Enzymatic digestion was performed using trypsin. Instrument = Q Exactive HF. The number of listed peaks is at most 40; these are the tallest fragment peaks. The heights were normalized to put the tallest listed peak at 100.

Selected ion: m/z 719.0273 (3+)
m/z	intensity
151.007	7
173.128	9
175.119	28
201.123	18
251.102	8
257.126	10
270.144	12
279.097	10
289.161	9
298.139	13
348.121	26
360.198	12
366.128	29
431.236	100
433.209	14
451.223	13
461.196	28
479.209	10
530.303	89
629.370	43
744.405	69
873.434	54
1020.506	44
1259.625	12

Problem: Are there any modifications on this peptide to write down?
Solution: The answer is no.

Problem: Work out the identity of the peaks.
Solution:
431.236	y4
530.303	y5
744.405	y7
873.434	y8
1020.506	y9
629.370	y6
366.128	b3
461.196	b4-H2O
175.119	y1
348.121	b3-H2O
201.123	internal SL
451.223	a4
360.198	y3
479.209	b4
279.097	b2
257.126	internal QQ
173.128	internal SL-CO
289.161	y2
251.102	a2

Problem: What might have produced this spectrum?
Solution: YDSLISSLQQFEDVVAANR
Assignment confidence: very strong, 99%

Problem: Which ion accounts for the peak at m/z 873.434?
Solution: The peak at m/z 873.434 is the ion y8, which here means the last 8 residues (EDVVAANR), charge 1+.

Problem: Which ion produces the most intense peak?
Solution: What appears at m/z 431.236 is y4, namely the last 4 residues (AANR), charge 1+.